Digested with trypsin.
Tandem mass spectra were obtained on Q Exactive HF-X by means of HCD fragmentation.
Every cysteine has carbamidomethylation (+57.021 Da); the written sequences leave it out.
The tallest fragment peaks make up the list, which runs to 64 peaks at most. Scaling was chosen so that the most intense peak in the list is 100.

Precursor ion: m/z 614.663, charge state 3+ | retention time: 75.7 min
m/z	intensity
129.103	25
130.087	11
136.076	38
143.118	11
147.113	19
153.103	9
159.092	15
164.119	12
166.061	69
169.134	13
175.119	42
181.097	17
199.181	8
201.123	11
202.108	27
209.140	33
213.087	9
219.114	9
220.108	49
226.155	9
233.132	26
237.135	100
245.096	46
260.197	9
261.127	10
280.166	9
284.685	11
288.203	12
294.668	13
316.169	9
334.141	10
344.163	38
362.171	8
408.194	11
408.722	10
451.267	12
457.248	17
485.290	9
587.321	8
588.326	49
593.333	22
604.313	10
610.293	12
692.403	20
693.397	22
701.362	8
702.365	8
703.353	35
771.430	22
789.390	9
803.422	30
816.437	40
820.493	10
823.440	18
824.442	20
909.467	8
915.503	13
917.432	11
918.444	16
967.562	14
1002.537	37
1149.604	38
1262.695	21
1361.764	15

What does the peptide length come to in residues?
15 residues.

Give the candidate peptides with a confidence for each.
1. VHPM[+15.9949]VLFSVLDHYLR: 99%

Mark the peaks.
175.119 -> y1, 288.203 -> y2, 451.267 -> y3, 588.326 -> y4, 294.668 -> y4^2, 703.353 -> y5, 816.437 -> y6, 408.722 -> y6^2, 915.503 -> y7, 1002.537 -> y8, 1149.604 -> y9, 1262.695 -> y10, 1361.764 -> y11, 803.422 -> y13^2, 237.135 -> b2, 771.430 -> y13-64^2, 909.467 -> b8-18, 209.140 -> a2, 593.333 -> parent-64^3, 245.096 -> internal PM[+15.9949], 344.163 -> internal PM[+15.9949]V, 457.248 -> internal PM[+15.9949]VL, 604.313 -> internal PM[+15.9949]VLF, 136.076 -> Imm-Y

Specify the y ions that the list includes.
y1, y2, y3, y4, y5, y6, y7, y8, y9, y10, y11 and y13.